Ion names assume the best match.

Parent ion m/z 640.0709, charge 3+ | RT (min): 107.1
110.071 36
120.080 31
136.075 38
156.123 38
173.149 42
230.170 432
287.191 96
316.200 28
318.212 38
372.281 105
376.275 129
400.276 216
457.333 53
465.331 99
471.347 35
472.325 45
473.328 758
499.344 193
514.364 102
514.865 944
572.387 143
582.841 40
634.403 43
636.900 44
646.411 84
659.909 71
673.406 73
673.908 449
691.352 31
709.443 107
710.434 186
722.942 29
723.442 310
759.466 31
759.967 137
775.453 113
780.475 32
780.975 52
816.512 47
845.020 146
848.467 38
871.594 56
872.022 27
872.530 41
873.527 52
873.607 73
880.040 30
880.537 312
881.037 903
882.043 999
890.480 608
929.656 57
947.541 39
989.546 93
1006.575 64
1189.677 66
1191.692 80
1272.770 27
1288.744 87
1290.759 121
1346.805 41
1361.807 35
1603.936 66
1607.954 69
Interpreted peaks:
- 120.080: immonium F
- 230.170: whole tag
- 287.191: b1
- 372.281: a2
- 376.275: y1
- 400.276: b2
- 457.333: VK[TMT6plex] internal
- 465.331: y4(2+)
- 471.347: a3
- 473.328: y2
- 499.344: b3
- 514.865: y5(2+)
- 636.900: y7(2+)
- 646.411: b4
- 673.908: b8(2+)
- 710.434: y8(2+)
- 723.442: b9(2+)
- 759.967: y9(2+)
- 775.453: b5
- 816.512: y10(2+)
- 890.480: b6
- 929.656: y4
- 989.546: b7
- 1346.805: b8
Peptide call: [TMT6plex]-GIVFEDVK[TMT6plex]VPK[TMT6plex], probability 0.99
PTMs: a TMT 6/10/11-plex tag on the N-terminus, a TMT 6/10/11-plex tag on K8 and a TMT 6/10/11-plex tag on K11; Formula: C82[13C]12H155N16[15N]3O22; Monoisotopic mass: 1917.1908 Da; Bonds covered: 10 of 10; Protein match: Medium-chain specific acyl-CoA dehydrogenase, mitochondrial (ALDH1A3, A0ABI7Y1A1); Protein positions: 309-319; Stretches of unproven order: none

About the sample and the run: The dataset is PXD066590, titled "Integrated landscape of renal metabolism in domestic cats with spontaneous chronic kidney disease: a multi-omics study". The biological source of the sample is Felis catus. Sample details: material: kidney medulla. Protein cleavage by trypsin. Acquisition was done on Orbitrap Fusion Lumos.